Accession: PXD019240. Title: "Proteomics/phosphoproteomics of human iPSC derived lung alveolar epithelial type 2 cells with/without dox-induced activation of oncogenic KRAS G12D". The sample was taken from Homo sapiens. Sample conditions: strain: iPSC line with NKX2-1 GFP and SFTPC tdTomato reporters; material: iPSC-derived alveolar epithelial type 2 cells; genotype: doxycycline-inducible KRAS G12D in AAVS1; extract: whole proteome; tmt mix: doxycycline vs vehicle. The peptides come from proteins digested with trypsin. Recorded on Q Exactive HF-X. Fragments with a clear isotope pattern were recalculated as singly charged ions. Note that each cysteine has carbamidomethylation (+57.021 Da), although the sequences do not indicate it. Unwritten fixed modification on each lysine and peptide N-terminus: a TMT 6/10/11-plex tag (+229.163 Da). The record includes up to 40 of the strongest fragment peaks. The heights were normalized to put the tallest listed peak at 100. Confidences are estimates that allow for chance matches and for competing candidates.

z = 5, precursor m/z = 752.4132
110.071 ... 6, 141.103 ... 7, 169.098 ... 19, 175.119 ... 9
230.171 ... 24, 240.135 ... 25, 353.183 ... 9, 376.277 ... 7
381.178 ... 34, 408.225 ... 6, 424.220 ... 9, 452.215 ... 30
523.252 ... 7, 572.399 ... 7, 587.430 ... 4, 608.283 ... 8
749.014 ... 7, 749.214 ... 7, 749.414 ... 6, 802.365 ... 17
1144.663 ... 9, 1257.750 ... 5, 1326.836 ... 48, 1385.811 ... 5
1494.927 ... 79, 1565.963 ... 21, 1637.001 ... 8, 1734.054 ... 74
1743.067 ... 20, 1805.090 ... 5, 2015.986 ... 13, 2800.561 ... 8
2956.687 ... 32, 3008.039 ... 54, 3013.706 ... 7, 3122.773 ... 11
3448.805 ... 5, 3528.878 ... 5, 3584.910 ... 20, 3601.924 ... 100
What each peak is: y1 at 175.12; y6 at 608.28; y8 at 802.37; y16 at 2015.99; b1 at 587.43; b6 at 1144.66; b7 at 1257.75; b8 at 1385.81; b9 at 1743.07; b17 at 2956.69; b18 at 3013.71; prec-NH3^5 at 749.01; immonium H at 110.07; tag ion at 230.17; prec-NH3^5 isotope at 749.21; prec-NH3^5 2nd isotope at 749.41
Shortlist:
1. KIGEEEIQKPEEKVTWDGHSGSMAR [90%]
Modified residues: only the fixed ones
Chemical formula: C153[13C]16H273N39[15N]4O50S
Calculated mass: 3757.0280 Da
Precursor error: +0.4 ppm
Explained intensity: 23%
Cleavages seen: 9 of 24
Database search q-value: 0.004
Taxon: Homo sapiens
Order taken from the database: I2-E6, P10-D17, S20-A24